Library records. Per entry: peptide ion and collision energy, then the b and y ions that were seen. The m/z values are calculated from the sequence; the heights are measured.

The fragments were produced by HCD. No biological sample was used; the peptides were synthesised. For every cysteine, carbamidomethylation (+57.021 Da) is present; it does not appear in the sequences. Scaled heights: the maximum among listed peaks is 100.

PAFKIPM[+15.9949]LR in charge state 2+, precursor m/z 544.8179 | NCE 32
169.097	71	b2
175.119	17	y1
288.203	2	y2
316.166	28	b3
387.239	8	y6^2+
444.261	28	b4
460.773	19	y7^2+
496.292	21	y8^2+
532.291	100	y4
557.345	22	b5
645.375	55	y5
773.470	37	y6
914.517	3	b8
920.539	36	y7
991.576	10	y8

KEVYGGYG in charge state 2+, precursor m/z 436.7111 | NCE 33
239.103	46	y2
258.145	16	b2
260.642	1	b4^2+
289.153	2	b5^2+
296.124	3	y3
353.146	2	y4
357.213	24	b3
516.209	2	y5
520.277	13	b4
577.298	17	b5
634.320	100	b6
797.383	5	b7

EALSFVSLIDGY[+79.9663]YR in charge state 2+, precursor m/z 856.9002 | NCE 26
175.119	6	y1
201.087	17	b2
314.171	6	b3
401.203	9	b4
548.271	7	b5
638.233	25	y4
647.340	9	b6
753.260	46	y5
866.344	45	y6
979.428	20	y7
1066.460	100	y8
1165.529	41	y9
1312.597	10	y10
1399.629	8	y11

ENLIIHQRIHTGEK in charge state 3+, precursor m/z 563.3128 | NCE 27
147.113	7	y1
244.093	20	b2
333.177	2	y3
357.177	13	b3
434.225	4	y4
470.261	2	b4
484.767	11	y8^2+
553.297	53	y9^2+
609.839	100	y10^2+
666.381	73	y11^2+
722.923	53	y12^2+
771.413	9	b13^2+
779.944	11	y13^2+